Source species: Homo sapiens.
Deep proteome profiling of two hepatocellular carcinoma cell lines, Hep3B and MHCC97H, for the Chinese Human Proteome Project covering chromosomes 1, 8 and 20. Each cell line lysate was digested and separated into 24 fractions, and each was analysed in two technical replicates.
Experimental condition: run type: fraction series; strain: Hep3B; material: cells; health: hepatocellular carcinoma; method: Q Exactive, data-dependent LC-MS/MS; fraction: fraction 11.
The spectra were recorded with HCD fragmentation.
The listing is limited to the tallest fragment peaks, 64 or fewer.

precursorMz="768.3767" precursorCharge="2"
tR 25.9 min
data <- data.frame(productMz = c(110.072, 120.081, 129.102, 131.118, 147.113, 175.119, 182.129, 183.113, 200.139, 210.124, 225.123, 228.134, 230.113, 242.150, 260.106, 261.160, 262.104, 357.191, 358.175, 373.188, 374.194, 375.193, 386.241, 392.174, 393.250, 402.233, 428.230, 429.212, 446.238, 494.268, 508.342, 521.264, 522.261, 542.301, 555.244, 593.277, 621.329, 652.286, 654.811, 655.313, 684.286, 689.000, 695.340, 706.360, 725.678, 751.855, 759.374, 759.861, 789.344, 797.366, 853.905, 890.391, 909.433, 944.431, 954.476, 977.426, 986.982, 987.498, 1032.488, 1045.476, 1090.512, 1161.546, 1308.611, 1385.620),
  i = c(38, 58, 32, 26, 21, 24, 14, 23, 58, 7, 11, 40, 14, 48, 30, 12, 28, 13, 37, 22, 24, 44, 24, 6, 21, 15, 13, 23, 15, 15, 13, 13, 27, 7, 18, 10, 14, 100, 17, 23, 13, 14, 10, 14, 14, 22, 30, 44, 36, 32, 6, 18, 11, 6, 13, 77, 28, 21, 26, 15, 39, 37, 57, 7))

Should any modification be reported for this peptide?
Yes. Modification entry: carbamidomethylation on C12.

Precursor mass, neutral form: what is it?
Evaluating 2 × (m/z − 1.00728) gives 1534.739 Da.

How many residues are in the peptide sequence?
13 residues long.

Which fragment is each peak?
y1 175.119, y3 392.174, y5 652.286, y6 789.344, y7 890.391, y8 977.426, y9 1090.512, y10 1161.546, y11 1308.611, y11 2+ 654.811, b2 228.134, b4 446.238, y12-H2O 2+ 695.340, b2-H2O 210.124, b3-H2O 357.191, b3-NH3 358.175, b4-H2O 428.230, b4-NH3 429.212, b5-NH3 542.301, a2 200.139, parent-H2O 2+ 759.374, parent-NH3 2+ 759.861, imm. H 110.072, imm. F 120.081, y11 2+ iso1 655.313

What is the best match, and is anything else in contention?
QVFALSTHPYGC(cam)R
Certainty: near certain

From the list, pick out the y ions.
y1, y3, y5, y6, y7, y8, y9, y10 and y11.